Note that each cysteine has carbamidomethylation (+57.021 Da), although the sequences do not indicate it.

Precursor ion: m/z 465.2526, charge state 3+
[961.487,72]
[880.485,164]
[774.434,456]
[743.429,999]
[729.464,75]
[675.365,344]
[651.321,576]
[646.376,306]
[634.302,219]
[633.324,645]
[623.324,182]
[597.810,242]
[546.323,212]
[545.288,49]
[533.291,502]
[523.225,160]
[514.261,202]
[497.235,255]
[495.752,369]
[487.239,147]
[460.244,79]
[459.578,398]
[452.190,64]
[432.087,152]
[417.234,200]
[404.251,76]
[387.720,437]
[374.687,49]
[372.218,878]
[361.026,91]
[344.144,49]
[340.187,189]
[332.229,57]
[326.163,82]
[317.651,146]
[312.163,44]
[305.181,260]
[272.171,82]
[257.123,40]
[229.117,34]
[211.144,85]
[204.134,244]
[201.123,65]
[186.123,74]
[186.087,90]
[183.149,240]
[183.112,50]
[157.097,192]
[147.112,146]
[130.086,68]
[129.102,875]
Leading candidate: KANAEHPIEVTGK 99%
Modifications: none
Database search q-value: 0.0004
Measured neutral mass: 1392.736 Da
Order not shown by the fragments: N3-E5
Assignments: y1-18 at 129.102; y1-17 at 130.086; y1 at 147.112; b2-17 at 183.112; internal PI-28 at 183.149; internal AN at 186.087; y2-18 at 186.123; internal VT at 201.123; y2 at 204.134; internal PI at 211.144; internal EV at 229.117; internal ANA at 257.123; y3 at 305.181; b6-17(2+) at 317.651; b6(2+) at 326.163; internal PIE at 340.187; y7(2+) at 372.218; b7(2+) at 374.687; y4 at 404.251; internal NAEH at 452.190; prec-17(3+) at 459.578; b9-17(2+) at 487.239; b9(2+) at 495.752; b5-17 at 497.235; b5 at 514.261; y5 at 533.291; b10(2+) at 545.288; y11(2+) at 597.810; a6 at 623.324; y12(2+) at 633.324; y6 at 646.376; b6 at 651.321; y7 at 743.429; y8 at 880.485

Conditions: The proteins were cleaved with trypsin. MS/MS on Q Exactive, fragmentation by HCD.